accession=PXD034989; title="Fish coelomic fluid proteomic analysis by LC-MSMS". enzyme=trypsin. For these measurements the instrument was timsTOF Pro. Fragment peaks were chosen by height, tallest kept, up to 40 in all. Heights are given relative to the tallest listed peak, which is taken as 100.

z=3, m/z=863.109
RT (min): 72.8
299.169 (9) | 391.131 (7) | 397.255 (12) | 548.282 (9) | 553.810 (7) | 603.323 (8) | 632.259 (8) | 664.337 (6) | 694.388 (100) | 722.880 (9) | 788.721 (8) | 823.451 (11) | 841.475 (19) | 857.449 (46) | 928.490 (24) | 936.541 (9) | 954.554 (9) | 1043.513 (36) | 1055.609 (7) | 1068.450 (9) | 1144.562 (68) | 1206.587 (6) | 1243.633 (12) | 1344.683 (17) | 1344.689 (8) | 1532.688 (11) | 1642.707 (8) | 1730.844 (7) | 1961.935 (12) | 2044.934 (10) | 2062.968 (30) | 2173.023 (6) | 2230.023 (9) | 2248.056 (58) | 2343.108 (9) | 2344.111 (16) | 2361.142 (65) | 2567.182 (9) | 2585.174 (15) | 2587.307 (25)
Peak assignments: y3 = 397.255, y5(2+) = 299.169, y6 = 694.388, y7 = 857.449, y8 = 928.490, y9 = 1043.513, y10 = 1144.562, y11 = 1243.633, y13 = 1532.688, y17 = 1961.935, y18 = 2062.968, y20 = 2248.056, y21 = 2361.142, b8 = 841.475, b9 = 954.554, b10 = 1055.609, b12 = 1344.683, b16 = 1730.844, y18-H2O = 2044.934, y20-H2O = 2230.023, y21-H2O = 2343.108, y21-NH3 = 2344.111, b9-H2O = 936.541, b20-H2O = 2173.023, parent = 2587.307, internal PAEHL = 548.282
Leading candidate: LLLGQTNTLTC[Carbamidomethyl]EVTDAYPAEHLK
Certainty: high
Modified residues: carbamidomethylation on C11 | Theoretical neutral mass: 2586.3000 Da | Backbone bonds with an ion: 15 of 22 | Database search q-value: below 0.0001 | Observed mass: 2586.305 Da | Order not shown by the fragments: G4-Q5, N7-T8, C11-E12, A19-E20, H21-K23